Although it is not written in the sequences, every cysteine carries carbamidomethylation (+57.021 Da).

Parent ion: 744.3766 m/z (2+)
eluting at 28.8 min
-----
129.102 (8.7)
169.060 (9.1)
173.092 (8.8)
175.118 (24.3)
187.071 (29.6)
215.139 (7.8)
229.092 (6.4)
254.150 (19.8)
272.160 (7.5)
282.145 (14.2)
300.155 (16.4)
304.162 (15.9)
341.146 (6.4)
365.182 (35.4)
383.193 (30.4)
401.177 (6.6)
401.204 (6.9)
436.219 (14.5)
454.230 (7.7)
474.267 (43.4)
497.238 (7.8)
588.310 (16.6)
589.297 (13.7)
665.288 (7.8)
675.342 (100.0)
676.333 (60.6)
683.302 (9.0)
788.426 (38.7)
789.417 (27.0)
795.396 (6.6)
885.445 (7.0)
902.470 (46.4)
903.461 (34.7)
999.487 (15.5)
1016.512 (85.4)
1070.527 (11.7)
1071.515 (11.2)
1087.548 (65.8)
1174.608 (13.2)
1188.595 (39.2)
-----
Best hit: EGLTANNISNGIER
Match confidence: 0.99
Formula: C60H102N20O24
Calculated monoisotopic mass: 1486.7376 Da
Precursor error: +0.7 ppm
Share of listed intensity explained: 73%
Bonds covered: 12 of 13
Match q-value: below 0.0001
Source protein: Uncharacterized protein (Fjoh_0601, A5FMD1)
Position in protein: 913-926
Stretches of unproven order: E1-G2
Annotated peaks:
ion	m/z
y1	175.118
y2	304.162
y4	474.267
y5	588.310
y6	675.342
y7	788.426
y8	902.470
y9	1016.512
y10	1087.548
y11	1188.595
b2	187.071
b3	300.155
b4	401.204
b11	1071.515
y8-NH3	885.445
y9-NH3	999.487
y10-NH3	1070.527
b2-H2O	169.060
b3-H2O	282.145
b4-H2O	383.193
b5-H2O	454.230
b7-NH3	683.302
b8-H2O	795.396
a3	272.160
internal TA	173.092
internal LT	215.139
internal NN	229.092
internal TANN	401.177

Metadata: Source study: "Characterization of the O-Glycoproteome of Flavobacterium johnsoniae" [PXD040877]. The sample originates from Flavobacterium johnsoniae UW101. Conditions of this sample: strain: UW101; extract: SDS-PAGE gel bands, trypsin digest. The protein sample was treated with trypsin for digestion. Acquisition was done on Orbitrap Fusion Lumos.